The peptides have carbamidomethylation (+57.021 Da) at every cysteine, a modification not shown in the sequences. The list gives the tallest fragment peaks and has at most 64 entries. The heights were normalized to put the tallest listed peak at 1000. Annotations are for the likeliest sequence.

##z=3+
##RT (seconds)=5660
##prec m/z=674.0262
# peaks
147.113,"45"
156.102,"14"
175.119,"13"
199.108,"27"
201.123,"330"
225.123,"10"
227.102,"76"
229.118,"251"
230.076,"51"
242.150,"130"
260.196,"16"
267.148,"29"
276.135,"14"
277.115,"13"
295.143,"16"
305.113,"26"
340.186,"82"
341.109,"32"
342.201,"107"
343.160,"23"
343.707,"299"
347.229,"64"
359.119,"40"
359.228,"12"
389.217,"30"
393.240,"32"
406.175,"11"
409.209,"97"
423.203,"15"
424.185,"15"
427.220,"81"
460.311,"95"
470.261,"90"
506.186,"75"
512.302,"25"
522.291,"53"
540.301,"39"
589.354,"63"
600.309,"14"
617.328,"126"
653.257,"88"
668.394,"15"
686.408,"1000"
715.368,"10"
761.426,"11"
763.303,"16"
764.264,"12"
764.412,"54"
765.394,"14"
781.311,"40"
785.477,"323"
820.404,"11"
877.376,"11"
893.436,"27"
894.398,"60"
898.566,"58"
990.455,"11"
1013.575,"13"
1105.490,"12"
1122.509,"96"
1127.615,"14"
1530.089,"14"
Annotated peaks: 147.113: y1, 260.196: y2, 347.229: y3, 460.311: y4, 589.354: y5, 686.408: y6, 343.707: y6^2, 785.477: y7, 393.240: y7^2, 898.566: y8, 1013.575: y9, 229.118: b2, 342.201: b3, 470.261: b4, 617.328: b5, 893.436: b7, 1122.509: b9, 668.394: y6-H2O, 600.309: b5-NH3, 990.455: b8-NH3, 1105.490: b9-NH3, 201.123: a2, 199.108: int. PE-CO, 227.102: int. PE, 230.076: int. ND, 242.150: int. LQ, 267.148: int. FF-CO, 276.135: int. QF, 295.143: int. FF, 340.186: int. PEL, 341.109: int. END-H2O, 343.160: int. NDI, 359.119: int. END, 389.217: int. LQF, 406.175: int. FFE-H2O, 423.203: int. QFF, 424.185: int. FFE, 427.220: int. PELS, 506.186: int. FEND, 540.301: int. PELSI
Peptide: DILQFFENDIVPELSIK
Est. probability: 0.99
Competing matches: none found
PTMs: none; Molecular formula: C94H146N20O29; Calculated monoisotopic mass: 2019.0565 Da; Intensity explained: 86%; Bond coverage: 14 of 16; Precursor neutral mass: 2019.057 Da; Order taken from the database: D1-I2, F6-E7

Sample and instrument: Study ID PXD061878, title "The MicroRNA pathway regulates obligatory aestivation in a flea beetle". Sample from Psylliodes chrysocephalus. Conditions of this sample: material: whole body, adult females (pool of 4). Digest: trypsin. Fragmentation by HCD; spectra measured on Q Exactive.